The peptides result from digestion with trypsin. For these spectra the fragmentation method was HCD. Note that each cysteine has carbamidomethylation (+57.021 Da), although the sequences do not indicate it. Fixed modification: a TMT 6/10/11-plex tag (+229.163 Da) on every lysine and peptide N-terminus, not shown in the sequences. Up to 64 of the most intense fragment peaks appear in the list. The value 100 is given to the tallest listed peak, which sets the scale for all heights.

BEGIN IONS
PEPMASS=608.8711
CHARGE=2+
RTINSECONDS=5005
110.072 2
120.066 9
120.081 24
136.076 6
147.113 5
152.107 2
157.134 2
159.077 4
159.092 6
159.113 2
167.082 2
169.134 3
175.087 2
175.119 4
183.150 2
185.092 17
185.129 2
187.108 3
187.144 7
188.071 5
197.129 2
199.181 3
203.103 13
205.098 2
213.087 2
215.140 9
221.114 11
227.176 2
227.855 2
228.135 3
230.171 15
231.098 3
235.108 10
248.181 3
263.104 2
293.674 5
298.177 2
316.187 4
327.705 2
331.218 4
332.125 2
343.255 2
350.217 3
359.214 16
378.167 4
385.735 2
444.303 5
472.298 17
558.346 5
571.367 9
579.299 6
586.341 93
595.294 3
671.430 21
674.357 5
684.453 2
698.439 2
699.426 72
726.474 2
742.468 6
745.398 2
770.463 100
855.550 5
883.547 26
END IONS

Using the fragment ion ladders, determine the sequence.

For the precursor at m/z 608.8711 in charge state 2+, the neutral mass is 1215.728 Da.

b-ion ladder, read starting at the N-terminus, from a single proton (1.007):
b1 359.214: +358.207 = E with the terminal +229.16
b2 472.298: +113.084 = L/I
b3 586.341: +114.043 = N
b4 699.426: +113.085 = L/I
b5 770.463: +71.037 = A
b6 883.547: +113.084 = L/I
Between the last b ion and the whole peptide (MH+ - H2O): 315.18 = residues not identified by this step

That gives ELNLAL[315.18 Da]; these steps do not settle the rest. L is written for L/I.

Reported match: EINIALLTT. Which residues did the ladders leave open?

- LTT: calculated 315.179, observed 315.18
Its calculated mass is 1215.728 Da, and the precursor gives 1215.728.

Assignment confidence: 99%
Interpreted peaks: 120.066 (y1+) | 157.134 (IA-CO internal) | 185.129 (IA internal) | 187.144 (LT-CO internal) | 197.129 (LT-H2O internal) | 199.181 (LL-CO internal) | 203.103 (y2-H2O+) | 215.140 (LT internal) | 221.114 (y2+) | 227.176 (LL internal) | 228.135 (IN internal) | 230.171 (tag ion) | 316.187 (y3-H2O+) | 331.218 (a1+) | 359.214 (b1+) | 444.303 (a2+) | 472.298 (b2+) | 558.346 (a3+) | 586.341 (b3+) | 671.430 (a4+) | 699.426 (b4+) | 742.468 (a5+) | 770.463 (b5+) | 855.550 (a6+) | 883.547 (b6+)